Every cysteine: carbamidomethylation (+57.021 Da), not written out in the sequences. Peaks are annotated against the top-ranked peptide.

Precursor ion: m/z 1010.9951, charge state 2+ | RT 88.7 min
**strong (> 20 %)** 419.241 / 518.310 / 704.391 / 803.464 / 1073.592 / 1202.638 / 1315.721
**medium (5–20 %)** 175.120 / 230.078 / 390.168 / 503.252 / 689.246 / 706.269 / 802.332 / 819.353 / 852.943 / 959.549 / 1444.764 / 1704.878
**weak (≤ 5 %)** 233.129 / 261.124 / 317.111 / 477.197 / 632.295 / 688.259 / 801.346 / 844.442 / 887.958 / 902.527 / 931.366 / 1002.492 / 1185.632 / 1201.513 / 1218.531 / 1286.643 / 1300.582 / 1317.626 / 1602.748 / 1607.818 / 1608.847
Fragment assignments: 175.120 -> y1 | 230.078 -> b2 | 233.129 -> internal PY-CO | 261.124 -> internal PY | 317.111 -> b3 | 390.168 -> internal PYE | 419.241 -> y3 | 477.197 -> internal SPYE | 503.252 -> internal PYEI | 518.310 -> y4 | 632.295 -> internal PYEIE | 688.259 -> b6-H2O | 689.246 -> b6-NH3 | 704.391 -> y5 | 706.269 -> b6 | 801.346 -> b7-H2O | 802.332 -> b7-NH3 | 803.464 -> y6 | 819.353 -> b7 | 852.943 -> y14++ | 902.527 -> y7 | 931.366 -> b8-NH3 | 959.549 -> y8 | 1073.592 -> y9 | 1201.513 -> b11-NH3 | 1202.638 -> y10 | 1218.531 -> b11 | 1300.582 -> b12-NH3 | 1315.721 -> y11 | 1444.764 -> y12 | 1602.748 -> b14 | 1607.818 -> y13 | 1704.878 -> y14
Potential peptides: {"DNSPYEIENGVVWVPFR": "near certain"}
Mods: none
Error: +3.3 ppm
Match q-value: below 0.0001
Measured neutral mass: 2019.976 Da
Order taken from the database: D1-N2, P15-F16

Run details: Protease for the digest: trypsin. The measurements used Orbitrap Fusion Lumos as the mass spectrometer and HCD for fragmentation.